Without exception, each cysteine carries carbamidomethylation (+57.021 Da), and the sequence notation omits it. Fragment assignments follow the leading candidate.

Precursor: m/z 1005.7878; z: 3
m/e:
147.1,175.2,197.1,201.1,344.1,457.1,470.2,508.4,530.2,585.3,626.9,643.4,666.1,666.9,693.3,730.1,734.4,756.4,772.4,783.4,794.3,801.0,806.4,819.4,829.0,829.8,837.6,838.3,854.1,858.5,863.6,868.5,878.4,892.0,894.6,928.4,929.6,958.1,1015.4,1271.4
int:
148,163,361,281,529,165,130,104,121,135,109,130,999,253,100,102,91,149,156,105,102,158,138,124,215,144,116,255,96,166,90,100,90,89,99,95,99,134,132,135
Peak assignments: {"175.2": "y1", "197.1": "b2-H2O", "344.1": "b3", "457.1": "b4", "508.4": "y8^2", "530.2": "y4", "585.3": "b5", "643.4": "y5", "730.1": "y21^3", "756.4": "y6", "772.4": "y13^2", "801.0": "y14^2", "858.5": "y15^2", "868.5": "b18-H2O^2", "929.6": "y17^2", "958.1": "y18^2", "1015.4": "y8"}
What it could be:
* [+42.0106]-TAELQQDDSAGAADGHGSSCQMLLNQLR | 90%
PTMs: acetylation on the N-terminus; Chemical formula: C120H195N39O48S2; Precursor mass error: -1.4 ppm; Bonds covered: 14 of 27; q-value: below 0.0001; From protein: Ubiquitin carboxyl-terminal hydrolase 28 (Usp28, Q5I043); Taxon: Mus musculus; Measured neutral mass: 3014.342 Da

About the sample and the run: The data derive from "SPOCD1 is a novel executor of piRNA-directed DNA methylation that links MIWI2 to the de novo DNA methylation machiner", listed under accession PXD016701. The specimen is from Mus musculus. The sample: material: foetal testis; time: embryonic day 16.5; genotype: Spocd1 HA-tagged (Spocd1HA/+); treatment: benzonase; extract: anti-HA immunoprecipitation. Protease: trypsin. Tandem mass spectra were obtained on Orbitrap Fusion Lumos by means of HCD fragmentation. Fragments were measured at unit resolution, so match them within 0.5 m/z.